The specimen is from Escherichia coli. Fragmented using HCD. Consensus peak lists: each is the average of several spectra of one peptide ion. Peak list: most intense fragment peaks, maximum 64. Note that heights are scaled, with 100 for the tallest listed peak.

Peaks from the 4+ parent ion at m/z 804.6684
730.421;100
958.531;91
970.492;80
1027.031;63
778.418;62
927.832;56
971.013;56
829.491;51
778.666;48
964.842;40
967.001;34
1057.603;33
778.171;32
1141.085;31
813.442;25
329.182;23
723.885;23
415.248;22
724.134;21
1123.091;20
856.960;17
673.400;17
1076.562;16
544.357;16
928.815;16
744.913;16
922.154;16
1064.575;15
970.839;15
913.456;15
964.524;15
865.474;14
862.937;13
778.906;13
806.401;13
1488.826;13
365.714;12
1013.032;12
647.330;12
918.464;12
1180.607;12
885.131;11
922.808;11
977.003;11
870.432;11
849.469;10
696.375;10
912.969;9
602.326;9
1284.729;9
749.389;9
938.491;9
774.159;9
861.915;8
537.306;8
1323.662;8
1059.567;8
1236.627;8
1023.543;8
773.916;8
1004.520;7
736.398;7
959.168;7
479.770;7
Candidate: TVQPLM[+15.9949]K[+42.0106]DGAALGYSHGFNIVEVGEQIRK
Reliability: almost certain
Modifications: oxidation on M6 and acetylation on K7
Bond coverage: 16 of 28
Source protein: Ketol-acid reductoisomerase (NADP(+)) (ilvC, P05793)
Protein positions: 117-145
Organism: Escherichia coli
Order not shown by the fragments: T1-Q3, P4-K7, G9-A11, G17-F18, N19-I20, Q26-K29
Marked peaks: y4 (544.36), y5 (673.40), y6 (730.42), y6++ (365.71), y7 (829.49), y7++ (415.25), y8 (958.53), y8++ (479.77), y9 (1057.60), y11 (1284.73), y13 (1488.83), y13++ (744.91), y14++ (813.44), y15++ (856.96), y16++ (938.49), y17++ (967.00), y18++ (1023.54), y21++ (1123.09), y22++ (1180.61), b3 (329.18), y13-NH3++ (736.40), b9-CH4SO (964.52), b13-NH3 (1323.66)